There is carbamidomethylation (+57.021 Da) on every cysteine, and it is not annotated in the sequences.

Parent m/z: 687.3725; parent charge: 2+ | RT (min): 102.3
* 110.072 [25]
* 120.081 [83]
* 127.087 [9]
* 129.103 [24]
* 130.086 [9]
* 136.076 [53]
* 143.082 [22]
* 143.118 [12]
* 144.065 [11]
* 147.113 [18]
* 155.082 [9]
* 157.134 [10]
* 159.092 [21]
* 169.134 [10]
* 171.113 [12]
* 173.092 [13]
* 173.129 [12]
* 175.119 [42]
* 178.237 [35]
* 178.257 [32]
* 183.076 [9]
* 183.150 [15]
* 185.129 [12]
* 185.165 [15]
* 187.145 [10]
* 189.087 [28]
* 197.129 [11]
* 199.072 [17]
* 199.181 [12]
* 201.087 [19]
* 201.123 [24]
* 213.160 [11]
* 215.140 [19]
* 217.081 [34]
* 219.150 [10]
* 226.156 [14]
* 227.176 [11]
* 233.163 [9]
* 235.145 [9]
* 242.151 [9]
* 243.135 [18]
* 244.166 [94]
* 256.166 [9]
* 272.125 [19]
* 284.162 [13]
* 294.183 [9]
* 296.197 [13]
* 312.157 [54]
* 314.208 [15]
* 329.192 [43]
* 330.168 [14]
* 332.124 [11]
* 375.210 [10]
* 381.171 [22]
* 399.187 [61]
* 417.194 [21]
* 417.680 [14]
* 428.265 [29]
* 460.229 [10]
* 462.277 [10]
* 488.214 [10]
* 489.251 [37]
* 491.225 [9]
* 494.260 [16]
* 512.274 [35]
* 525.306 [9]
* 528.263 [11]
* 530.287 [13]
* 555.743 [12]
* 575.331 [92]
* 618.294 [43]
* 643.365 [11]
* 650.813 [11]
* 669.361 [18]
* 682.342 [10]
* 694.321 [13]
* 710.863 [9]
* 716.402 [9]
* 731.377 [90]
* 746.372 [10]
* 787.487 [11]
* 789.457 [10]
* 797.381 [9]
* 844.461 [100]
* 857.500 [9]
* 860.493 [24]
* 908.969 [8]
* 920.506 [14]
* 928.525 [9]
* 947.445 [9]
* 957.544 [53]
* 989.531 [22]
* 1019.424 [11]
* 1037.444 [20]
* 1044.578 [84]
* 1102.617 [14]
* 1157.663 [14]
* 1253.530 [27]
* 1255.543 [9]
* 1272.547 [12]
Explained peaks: 129.103 = y(1)-H2O; 130.086 = y(1)-NH3; 147.113 = y(1); 189.087 = a(2); 199.072 = b(2)-H2O; 217.081 = b(2); 226.156 = y(2)-H2O; 244.166 = y(2); 296.197 = internal LSL-H2O; 312.157 = b(3)-H2O; 314.208 = internal LSL; 330.168 = b(3); 375.210 = y(3); 399.187 = b(4)-H2O; 417.194 = b(4); 489.251 = y(5); 512.274 = b(5)-H2O; 530.287 = b(5); 618.294 = y(6); 643.365 = b(6); 731.377 = y(7); 844.461 = y(8); 957.544 = y(9); 1044.578 = y(10); 1157.663 = y(11)
Rank 1: DTLSLIIEGGMPK 99%
PTMs: none; Matched intensity: 41%; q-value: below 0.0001; Neutral mass: 1372.730 Da; Order not shown by the fragments: D1-T2

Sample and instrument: Biological source: Moorella thermoacetica ATCC 39073. Sample conditions: strain: ATCC 39073. For digestion, trypsin was used. Instrument used: Orbitrap Fusion Lumos. Fragmentation used: HCD.